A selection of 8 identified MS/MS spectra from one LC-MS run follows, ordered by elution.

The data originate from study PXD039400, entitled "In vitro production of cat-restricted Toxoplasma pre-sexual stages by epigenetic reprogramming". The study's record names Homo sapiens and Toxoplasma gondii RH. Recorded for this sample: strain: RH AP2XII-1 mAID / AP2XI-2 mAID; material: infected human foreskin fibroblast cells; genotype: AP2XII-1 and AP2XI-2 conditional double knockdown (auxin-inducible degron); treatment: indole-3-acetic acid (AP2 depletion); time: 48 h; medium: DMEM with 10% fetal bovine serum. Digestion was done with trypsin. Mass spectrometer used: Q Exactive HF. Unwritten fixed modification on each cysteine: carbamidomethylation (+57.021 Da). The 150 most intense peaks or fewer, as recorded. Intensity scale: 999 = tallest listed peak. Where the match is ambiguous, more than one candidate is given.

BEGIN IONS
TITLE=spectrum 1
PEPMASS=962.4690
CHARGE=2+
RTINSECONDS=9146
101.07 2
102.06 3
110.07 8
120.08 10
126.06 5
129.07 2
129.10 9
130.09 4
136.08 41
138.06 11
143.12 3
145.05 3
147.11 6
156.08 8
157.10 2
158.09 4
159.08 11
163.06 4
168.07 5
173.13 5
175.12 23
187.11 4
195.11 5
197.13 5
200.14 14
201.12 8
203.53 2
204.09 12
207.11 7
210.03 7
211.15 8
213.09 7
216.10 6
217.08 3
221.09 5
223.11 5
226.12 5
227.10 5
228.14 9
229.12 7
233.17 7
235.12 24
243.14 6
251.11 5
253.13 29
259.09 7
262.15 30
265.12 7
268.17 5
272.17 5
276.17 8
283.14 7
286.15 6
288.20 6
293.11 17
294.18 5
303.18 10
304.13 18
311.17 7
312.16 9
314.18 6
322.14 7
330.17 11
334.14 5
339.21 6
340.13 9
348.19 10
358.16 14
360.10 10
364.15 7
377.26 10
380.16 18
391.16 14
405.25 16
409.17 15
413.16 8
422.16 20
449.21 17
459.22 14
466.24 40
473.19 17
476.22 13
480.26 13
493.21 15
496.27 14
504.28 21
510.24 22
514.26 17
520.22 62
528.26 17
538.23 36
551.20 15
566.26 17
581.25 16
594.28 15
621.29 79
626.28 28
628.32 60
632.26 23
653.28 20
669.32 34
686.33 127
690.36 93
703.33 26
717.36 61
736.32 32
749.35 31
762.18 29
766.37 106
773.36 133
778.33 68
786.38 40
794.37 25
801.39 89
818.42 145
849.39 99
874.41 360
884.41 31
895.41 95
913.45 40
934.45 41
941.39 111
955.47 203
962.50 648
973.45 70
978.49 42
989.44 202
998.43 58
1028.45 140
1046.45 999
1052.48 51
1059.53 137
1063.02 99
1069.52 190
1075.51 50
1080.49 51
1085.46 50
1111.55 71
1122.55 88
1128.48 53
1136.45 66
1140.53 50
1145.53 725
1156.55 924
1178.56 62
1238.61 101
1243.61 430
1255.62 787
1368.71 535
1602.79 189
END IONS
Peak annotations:
imm. Q 101.07
imm. E 102.06
imm. H 110.07
imm. F 120.08
imm. Y 136.08
y1-NH3 158.09
y1 175.12
y2 262.15
b3-H2O 304.13
internal LES-H2O 312.16
b3 322.14
internal LES 330.17
internal SFI 348.19
b4-H2O 391.16
b4 409.17
y4 504.28
b5-H2O 538.23
y10²⁺ 628.32
b6 669.32
y5 690.36
y6-NH3 801.39
y6 818.42
y7 955.47
y8-NH3 1052.48
y8 1069.52
y9 1156.55
y10-NH3 1238.61
y10 1255.62
y11 1368.71
y13 1602.79
Interpretation: GTYSFIVSNHQWLESR (confidence 90%)
Calculated monoisotopic mass: 1922.9275 Da; Organism: Toxoplasma gondii; Observed mass: 1922.923 Da
Likely also present: QVYEEEYGSSLEDDVVGDTSGYYQR [z=3] - b2 228.14, y2 303.18, y3 466.24, y5 686.33, y6 773.36, b6 778.33, y7 874.41, b7 941.39, y9 1046.45, y10 1145.53

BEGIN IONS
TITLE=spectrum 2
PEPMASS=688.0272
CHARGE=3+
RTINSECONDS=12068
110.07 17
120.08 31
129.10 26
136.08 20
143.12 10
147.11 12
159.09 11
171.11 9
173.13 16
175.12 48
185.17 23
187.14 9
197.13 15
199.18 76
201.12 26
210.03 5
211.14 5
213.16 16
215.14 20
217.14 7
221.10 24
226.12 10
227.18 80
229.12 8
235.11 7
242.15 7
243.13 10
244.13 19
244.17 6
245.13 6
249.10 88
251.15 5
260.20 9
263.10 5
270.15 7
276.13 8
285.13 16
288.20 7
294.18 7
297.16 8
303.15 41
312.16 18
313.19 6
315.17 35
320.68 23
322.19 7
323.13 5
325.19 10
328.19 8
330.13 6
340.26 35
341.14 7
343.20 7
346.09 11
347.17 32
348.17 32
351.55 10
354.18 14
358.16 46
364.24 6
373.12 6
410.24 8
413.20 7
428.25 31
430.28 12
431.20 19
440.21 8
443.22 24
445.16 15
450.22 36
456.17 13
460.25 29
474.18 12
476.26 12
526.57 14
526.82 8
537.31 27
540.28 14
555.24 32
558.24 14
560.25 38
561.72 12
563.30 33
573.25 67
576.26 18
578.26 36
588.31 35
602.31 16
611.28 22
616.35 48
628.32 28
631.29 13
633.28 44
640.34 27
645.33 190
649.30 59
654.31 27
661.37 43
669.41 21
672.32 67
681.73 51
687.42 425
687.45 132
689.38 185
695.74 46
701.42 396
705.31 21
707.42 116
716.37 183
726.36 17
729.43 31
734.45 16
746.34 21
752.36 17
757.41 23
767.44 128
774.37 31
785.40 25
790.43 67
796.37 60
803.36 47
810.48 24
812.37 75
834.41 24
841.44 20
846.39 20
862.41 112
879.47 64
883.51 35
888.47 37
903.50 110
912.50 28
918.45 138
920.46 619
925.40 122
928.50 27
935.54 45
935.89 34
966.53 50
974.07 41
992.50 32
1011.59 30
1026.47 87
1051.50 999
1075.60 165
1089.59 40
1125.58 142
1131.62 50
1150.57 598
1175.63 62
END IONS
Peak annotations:
imm. F 120.08
internal IG-CO 143.12
internal IG 171.11
y1 175.12
internal LV-CO 185.17
a2 199.18
internal LV 213.16
b2 227.18
internal QI 242.15
internal DK 244.13
internal GFA 276.13
internal LVD 328.19
internal VDD 330.13
b3 340.26
internal DDD 346.09
y3 347.17
y4-NH3 443.22
internal VDDD 445.16
y4 460.25
internal DDDK 474.18
b10-NH3²⁺ 563.30
y5 588.31
y6 645.33
y7 716.37
y14-NH3²⁺ 746.34
y15²⁺ 812.37
b8 912.50
y17²⁺ 918.45
y9 920.46
y10 1051.50
b10-NH3 1125.58
y11 1150.57
Interpretation: LLLVDDDKVMGFAGQIGDR (confidence 99%)
Calculated monoisotopic mass: 2061.0565 Da; Organism: Toxoplasma gondii; Observed mass: 2061.060 Da

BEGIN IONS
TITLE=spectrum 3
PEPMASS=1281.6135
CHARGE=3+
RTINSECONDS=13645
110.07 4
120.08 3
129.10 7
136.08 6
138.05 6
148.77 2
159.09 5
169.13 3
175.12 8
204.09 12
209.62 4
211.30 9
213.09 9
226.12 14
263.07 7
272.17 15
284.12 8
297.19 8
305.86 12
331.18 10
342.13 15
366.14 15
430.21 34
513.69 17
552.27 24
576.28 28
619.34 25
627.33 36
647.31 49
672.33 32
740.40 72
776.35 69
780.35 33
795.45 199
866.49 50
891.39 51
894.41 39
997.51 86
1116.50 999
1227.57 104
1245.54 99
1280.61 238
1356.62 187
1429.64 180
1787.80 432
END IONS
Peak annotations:
imm. H 110.07
imm. F 120.08
y1 175.12
b2-NH3 213.09
internal PQ 226.12
internal PGGFA 430.21
y5 576.28
b5 627.33
y6 647.31
y7 776.35
y14-NH3²⁺ 780.35
y8 891.39
y17²⁺ 894.41
b9 997.51
y10 1116.50
b11 1227.57
y11 1245.54
y13 1429.64
y17 1787.80
Interpretation: TQIFHLADADDAGVGASSVLSPGGFALEPQDEAGEQSR (confidence 90%)
Calculated monoisotopic mass: 3841.8031 Da; Observed mass: 3841.819 Da

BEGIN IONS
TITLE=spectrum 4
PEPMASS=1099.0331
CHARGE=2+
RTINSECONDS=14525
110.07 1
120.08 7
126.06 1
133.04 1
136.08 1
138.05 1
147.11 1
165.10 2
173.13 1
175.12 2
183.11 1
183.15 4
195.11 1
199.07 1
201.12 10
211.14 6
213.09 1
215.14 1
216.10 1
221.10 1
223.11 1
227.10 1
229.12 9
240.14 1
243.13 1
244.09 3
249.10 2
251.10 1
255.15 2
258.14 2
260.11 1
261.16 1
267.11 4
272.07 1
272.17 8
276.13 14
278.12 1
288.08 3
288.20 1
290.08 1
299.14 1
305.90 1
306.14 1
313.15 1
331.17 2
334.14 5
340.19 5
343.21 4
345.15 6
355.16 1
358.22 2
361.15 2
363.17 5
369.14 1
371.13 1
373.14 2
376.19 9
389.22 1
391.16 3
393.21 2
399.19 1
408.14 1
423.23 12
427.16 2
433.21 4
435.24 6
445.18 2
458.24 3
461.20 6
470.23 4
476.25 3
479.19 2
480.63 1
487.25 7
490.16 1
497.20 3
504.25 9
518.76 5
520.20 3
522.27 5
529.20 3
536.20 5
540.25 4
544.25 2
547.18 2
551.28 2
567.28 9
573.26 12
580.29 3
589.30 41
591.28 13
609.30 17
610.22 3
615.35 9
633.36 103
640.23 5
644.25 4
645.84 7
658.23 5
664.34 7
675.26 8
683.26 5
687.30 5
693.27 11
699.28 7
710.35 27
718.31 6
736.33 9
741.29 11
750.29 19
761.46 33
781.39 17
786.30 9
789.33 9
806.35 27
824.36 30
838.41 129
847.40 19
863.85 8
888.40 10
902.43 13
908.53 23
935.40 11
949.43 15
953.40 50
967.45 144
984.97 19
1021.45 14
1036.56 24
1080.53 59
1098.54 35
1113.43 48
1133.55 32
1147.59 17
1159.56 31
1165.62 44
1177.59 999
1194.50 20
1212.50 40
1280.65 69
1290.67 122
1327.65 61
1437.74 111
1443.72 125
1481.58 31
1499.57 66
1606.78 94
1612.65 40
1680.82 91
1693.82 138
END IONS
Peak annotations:
imm. F 120.08
imm. Y 136.08
y1 147.11
a2 201.12
b2 229.12
y2-H2O 258.14
internal FQS-H2O 345.15
internal PLF 358.22
internal FQS 363.17
internal DEQ 373.14
b3 376.19
internal IFQ 389.22
internal YDE 408.14
y3 423.23
a4 476.25
internal PLFE 487.25
b4 504.25
internal DEQF 520.20
internal YDEQ 536.20
b5-H2O 573.26
b5 591.28
y5-H2O 615.35
y5 633.36
b6-H2O 736.33
y6 761.46
y13-H2O²⁺ 838.41
y13²⁺ 847.40
y14-H2O²⁺ 902.43
y7 908.53
y15²⁺ 984.97
y9 1165.62
y10 1280.65
y11 1443.72
y12 1606.78
y13 1693.82
Interpretation: DIFQSYYDEQFKPLFEK (confidence 99%)
Calculated monoisotopic mass: 2196.0415 Da; Observed mass: 2196.052 Da
Likely also present: EHPDMTIECVDDGLGGEFLPLEGATSSYPR [z=3] - y1 175.12, b2 267.11, y2 272.17, y3 435.24, b4 479.19, y4 522.27, y5 609.30, y6 710.35, y7 781.39, b7 824.36, b8 953.40, y9 967.45, y10 1080.53, b9 1113.43, y11 1177.59, b10 1212.50, y12 1290.67, y13 1437.74, b13 1499.57, y16 1680.82

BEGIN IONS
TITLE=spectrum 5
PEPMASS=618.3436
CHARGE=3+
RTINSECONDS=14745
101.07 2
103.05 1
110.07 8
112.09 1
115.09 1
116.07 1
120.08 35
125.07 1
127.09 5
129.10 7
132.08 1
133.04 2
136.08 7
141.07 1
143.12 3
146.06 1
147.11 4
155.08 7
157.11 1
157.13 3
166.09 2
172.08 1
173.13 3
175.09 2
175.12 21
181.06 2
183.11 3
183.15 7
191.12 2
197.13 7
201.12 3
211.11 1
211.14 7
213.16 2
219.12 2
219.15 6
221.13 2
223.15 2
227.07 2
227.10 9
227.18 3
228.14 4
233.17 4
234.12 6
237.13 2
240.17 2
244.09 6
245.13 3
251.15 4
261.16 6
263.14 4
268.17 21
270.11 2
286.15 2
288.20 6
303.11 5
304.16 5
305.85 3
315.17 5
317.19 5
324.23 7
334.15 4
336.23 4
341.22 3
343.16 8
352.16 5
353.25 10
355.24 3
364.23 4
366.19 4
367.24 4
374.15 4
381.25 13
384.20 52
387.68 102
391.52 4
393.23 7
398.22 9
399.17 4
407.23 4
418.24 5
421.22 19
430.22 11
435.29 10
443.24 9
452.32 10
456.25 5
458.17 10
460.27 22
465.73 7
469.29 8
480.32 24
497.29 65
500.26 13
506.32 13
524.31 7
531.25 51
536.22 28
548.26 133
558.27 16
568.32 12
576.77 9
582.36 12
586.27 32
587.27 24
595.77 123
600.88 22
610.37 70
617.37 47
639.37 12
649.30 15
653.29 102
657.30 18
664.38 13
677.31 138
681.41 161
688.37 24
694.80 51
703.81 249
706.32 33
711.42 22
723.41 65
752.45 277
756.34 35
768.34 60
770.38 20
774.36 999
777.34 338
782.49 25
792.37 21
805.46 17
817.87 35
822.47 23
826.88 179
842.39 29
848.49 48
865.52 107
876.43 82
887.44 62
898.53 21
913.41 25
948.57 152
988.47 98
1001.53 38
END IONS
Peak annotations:
imm. H 110.07
imm. R-NH3 112.09
imm. F 120.08
imm. C(cam) 133.04
y1-H2O 157.11
y1 175.12
internal LP-CO 183.15
internal LP 211.14
a2 219.15
internal HL-CO 223.15
internal PE 227.10
internal LL 227.18
internal HL 251.15
internal CAA 303.11
y3 317.19
internal HLL 364.23
b3-H2O 366.19
b3 384.20
y7²⁺ 387.68
internal FHL 398.22
internal PECA 458.17
a4 469.29
b4 497.29
y5 548.26
b5 610.37
y6 677.31
b6 681.41
b7 752.45
y7 774.36
b8 865.52
y8 887.44
b9-H2O 948.57
Interpretation: VFHLLAALTLPECAAAR (confidence 99%)
Calculated monoisotopic mass: 1852.0029 Da; Organism: Toxoplasma gondii; Observed mass: 1852.009 Da
Likely also present: GPLLVQDVVFTDEMAHFDRER [z=4] - b2 155.08, b3 268.17, y2 304.16, b4 381.25, y3 460.27, b5 480.32, b8 822.47

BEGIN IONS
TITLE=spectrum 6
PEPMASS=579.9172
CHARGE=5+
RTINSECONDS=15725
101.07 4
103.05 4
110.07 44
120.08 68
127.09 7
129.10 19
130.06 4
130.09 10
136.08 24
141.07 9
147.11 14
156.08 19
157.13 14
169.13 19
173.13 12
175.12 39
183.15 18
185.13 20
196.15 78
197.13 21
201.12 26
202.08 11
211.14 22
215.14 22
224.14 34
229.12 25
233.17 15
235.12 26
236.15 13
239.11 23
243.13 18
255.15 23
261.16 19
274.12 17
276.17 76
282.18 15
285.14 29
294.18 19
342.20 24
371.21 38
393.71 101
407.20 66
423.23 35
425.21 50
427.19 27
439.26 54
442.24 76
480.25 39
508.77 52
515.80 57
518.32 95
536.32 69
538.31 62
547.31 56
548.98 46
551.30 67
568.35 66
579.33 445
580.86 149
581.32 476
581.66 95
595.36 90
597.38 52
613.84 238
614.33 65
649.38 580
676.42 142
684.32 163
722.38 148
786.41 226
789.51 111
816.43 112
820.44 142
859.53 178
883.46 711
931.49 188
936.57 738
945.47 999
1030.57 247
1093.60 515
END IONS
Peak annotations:
imm. H 110.07
imm. F 120.08
y1 175.12
b2 239.11
y2 276.17
b4-H2O 407.20
b4 425.21
b10²⁺ 480.25
b11²⁺ 508.77
b5 538.31
b13²⁺ 613.84
b13²⁺ 13C 614.33
y12²⁺ 722.38
y8 945.47
Interpretation: HTSVIAAAAHGPLLLTIFHPELTNDTR (confidence 90%)
Calculated monoisotopic mass: 2894.5403 Da; Organism: Toxoplasma gondii; Observed mass: 2894.550 Da

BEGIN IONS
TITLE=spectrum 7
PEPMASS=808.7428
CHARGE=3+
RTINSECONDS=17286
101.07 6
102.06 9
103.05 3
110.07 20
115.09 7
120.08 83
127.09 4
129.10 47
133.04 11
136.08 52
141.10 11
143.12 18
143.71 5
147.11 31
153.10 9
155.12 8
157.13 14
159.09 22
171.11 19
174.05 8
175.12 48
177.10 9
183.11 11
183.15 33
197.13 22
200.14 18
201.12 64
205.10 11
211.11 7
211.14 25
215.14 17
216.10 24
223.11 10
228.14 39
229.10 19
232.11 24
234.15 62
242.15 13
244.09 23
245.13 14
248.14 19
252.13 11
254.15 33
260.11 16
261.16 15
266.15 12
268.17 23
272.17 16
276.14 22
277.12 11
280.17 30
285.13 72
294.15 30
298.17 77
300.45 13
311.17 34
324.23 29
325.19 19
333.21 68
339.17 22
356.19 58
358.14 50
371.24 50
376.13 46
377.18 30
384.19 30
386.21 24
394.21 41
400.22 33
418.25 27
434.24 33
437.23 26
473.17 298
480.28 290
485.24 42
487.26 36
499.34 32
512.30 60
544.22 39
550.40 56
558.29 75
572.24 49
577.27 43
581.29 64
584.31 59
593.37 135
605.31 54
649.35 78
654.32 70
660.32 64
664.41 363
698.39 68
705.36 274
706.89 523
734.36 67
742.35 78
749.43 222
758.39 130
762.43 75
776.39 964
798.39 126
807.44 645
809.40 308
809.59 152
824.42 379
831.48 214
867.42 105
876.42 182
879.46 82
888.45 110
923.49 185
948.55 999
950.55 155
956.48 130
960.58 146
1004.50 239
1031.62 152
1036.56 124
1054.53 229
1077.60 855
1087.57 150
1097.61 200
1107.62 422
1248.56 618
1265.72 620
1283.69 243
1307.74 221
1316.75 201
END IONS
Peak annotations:
imm. E 102.06
imm. F 120.08
b3-H2O²⁺ 127.09
y1-H2O 129.10
y1 147.11
b2-NH3 183.11
b2 200.14
internal NL 228.14
internal PM 229.10
y2 234.15
b3-NH3 254.15
internal LF 261.16
y3 333.21
internal GNLA 356.19
internal PME 358.14
internal SAFA 377.18
b9²⁺ 437.23
internal PMED 473.17
y4 480.28
b5 487.26
b6 558.29
internal PMEDV 572.24
y5 593.37
y6 664.41
b7 705.36
b8-H2O 758.39
b8 776.39
y9 948.55
b10 1004.50
y10 1077.60
b12 1248.56
Interpretation: AKAESAFAPMEDVEGNLALFVSK (confidence 99%)
Calculated monoisotopic mass: 2423.2043 Da; Organism: Toxoplasma gondii; Observed mass: 2423.207 Da

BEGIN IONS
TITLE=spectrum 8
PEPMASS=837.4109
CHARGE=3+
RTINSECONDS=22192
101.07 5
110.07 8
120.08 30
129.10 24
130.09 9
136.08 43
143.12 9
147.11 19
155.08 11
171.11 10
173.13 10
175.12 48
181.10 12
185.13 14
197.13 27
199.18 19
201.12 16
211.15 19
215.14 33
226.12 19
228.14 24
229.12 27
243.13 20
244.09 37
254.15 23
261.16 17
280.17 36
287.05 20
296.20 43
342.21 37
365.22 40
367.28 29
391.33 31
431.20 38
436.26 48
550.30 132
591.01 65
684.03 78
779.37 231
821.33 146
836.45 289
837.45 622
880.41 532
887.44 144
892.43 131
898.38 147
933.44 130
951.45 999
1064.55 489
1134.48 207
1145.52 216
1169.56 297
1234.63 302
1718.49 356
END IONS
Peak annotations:
a2 101.07
imm. F 120.08
imm. Y 136.08
internal LG-CO 143.12
internal LG 171.11
y1 175.12
internal LA 185.13
internal DL-CO 201.12
internal NL 228.14
internal DL 229.12
b3 244.09
internal FL 261.16
y4 550.30
y6 779.37
b8 821.33
y7 880.41
y8-H2O 933.44
y8 951.45
y9 1064.55
y11 1234.63
Interpretation: AGDYADDLLDNLGLLATNDFLDR (confidence 90%)
Calculated monoisotopic mass: 2509.1973 Da; Organism: Toxoplasma gondii; Observed mass: 2509.211 Da